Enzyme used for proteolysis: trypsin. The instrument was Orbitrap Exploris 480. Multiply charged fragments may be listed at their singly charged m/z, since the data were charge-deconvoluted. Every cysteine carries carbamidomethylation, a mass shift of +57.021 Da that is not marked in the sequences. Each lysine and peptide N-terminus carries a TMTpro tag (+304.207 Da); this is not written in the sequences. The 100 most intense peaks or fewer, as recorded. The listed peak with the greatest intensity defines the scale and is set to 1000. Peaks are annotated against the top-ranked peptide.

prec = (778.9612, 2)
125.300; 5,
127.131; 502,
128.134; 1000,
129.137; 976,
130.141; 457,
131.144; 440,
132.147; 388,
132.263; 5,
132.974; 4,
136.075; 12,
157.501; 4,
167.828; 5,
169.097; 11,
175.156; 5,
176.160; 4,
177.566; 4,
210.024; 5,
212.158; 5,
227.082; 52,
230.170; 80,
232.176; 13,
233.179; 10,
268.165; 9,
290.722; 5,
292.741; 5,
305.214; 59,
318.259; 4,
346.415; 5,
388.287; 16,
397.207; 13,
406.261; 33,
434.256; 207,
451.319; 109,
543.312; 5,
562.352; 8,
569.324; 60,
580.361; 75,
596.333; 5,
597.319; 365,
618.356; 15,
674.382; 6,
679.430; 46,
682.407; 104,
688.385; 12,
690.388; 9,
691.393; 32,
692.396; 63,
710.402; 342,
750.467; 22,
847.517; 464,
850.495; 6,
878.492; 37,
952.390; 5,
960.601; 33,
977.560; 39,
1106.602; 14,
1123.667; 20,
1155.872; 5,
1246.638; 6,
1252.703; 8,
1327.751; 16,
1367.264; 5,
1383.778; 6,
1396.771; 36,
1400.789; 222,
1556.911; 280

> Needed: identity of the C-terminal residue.
Lysine, K.

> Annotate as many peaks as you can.
reporter (127.131), reporter (128.134), reporter (129.137), reporter (130.141), reporter (131.144), reporter (132.147), immonium Y (136.075), int. PA (169.097), int. PAV (268.165), whole tag (305.214), int. PAVE (397.207), a1 (406.261), b1 (434.256), y1 (451.319), y2-H2O (562.352), a2 (569.324), y2 (580.361), b2 (597.319), y3 (679.430), a3 (682.407), b3-H2O (692.396), b3 (710.402), y4 (750.467), y5 (847.517), a5 (850.495), b5 (878.492), y6 (960.601), b6 (977.560), b7 (1106.602), y7 (1123.667), precursor (1556.911)

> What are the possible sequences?
EYIPAVEK
Conf.: 99%

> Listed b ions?
b1, b2, b3, b5, b6 and b7.

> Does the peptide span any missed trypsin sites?
None.

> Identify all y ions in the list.
y1, y2, y3, y4, y5, y6 and y7.